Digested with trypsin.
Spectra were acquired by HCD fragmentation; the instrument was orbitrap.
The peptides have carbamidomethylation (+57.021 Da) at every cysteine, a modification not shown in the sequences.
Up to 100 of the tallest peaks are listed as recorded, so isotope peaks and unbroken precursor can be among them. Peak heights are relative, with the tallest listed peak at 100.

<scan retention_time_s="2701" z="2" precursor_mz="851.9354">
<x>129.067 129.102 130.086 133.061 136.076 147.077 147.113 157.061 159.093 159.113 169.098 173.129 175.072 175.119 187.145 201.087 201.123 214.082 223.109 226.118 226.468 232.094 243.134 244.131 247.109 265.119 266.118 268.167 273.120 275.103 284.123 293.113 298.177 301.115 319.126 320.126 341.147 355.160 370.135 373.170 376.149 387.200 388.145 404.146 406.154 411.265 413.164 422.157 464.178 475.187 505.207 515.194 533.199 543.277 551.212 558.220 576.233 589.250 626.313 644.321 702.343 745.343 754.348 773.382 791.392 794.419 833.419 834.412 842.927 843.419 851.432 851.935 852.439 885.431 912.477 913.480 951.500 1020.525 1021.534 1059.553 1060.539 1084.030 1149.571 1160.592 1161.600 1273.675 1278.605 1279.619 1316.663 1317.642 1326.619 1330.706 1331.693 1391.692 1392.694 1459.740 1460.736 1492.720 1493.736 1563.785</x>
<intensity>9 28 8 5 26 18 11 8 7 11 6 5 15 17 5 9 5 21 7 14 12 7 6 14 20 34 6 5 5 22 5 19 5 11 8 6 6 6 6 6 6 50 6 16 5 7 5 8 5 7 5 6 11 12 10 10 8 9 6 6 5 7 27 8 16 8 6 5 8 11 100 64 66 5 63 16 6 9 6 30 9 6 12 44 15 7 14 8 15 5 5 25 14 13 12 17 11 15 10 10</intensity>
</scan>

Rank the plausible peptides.
1) DKEGLTFPLLSDPDR [very strong]

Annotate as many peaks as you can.
y1 (175.119) | y3 (387.200) | y5 (589.250) | y6 (702.343) | y8 (912.477) | y9 (1059.553) | y10 (1160.592) | y11 (1273.675) | y12 (1330.706) | y13 (1459.740) | y14++ (794.419) | b2 (244.131) | b3 (373.170) | b5 (543.277) | b6 (644.321) | b7 (791.392) | b12 (1316.663) | y2-NH3 (273.120) | b2-H2O (226.118) | b3-H2O (355.160) | b4-NH3 (413.164) | b6-H2O (626.313) | b7-H2O (773.382) | parent-H2O++ (842.927) | parent-NH3++ (843.419) | parent++ (851.935) | parent++ isotope (852.439) | y8 isotope (913.480) | y10 isotope (1161.600) | y13 isotope (1460.736)

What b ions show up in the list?
b2, b3, b5, b6, b7 and b12.

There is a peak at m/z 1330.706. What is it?
m/z 1330.706 is y12: the last 12 residues (GLTFPLLSDPDR), charge 1+.